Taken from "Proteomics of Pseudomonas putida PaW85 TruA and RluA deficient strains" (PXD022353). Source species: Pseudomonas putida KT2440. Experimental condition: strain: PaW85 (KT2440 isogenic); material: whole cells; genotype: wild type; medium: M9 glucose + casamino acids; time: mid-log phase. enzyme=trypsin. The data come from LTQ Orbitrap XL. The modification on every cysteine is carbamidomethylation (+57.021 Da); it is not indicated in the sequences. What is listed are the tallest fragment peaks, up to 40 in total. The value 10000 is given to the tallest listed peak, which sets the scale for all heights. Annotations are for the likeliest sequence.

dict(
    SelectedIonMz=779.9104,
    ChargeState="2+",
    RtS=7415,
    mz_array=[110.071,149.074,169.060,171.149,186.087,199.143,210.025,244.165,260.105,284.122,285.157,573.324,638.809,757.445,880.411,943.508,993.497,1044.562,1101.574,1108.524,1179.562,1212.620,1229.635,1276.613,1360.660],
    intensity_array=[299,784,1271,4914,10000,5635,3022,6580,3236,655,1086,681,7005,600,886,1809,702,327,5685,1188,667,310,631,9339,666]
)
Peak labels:
mz,ion
244.17,y2 +PK
573.32,y5 +LTD
757.45,y7 +AL
943.51,y9 +GE
1044.56,y10 +T
1101.57,y11 +G
1229.64,y12 +Q
199.14,b2 +VV
1212.62,y12-17
171.15,a2
260.11,int. MQ
First choice: VVMQGTGEALLTDPK (prob. 0.99)
Calculated mass: 1557.8072 Da | Precursor mass error: -0.6 ppm | Backbone bonds with an ion: 8 of 14 | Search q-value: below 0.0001 | Residues whose order the peaks leave open: G7-E8, A9-L10, L11-D13, P14-K15
Apparently also in the isolation window: GQVPADLNEDIAYR (2+, m/z 780.88): b2 186.09, b3 285.16, y7 880.41, y8 993.50, y9 1108.52, y10 1179.56, y11 1276.61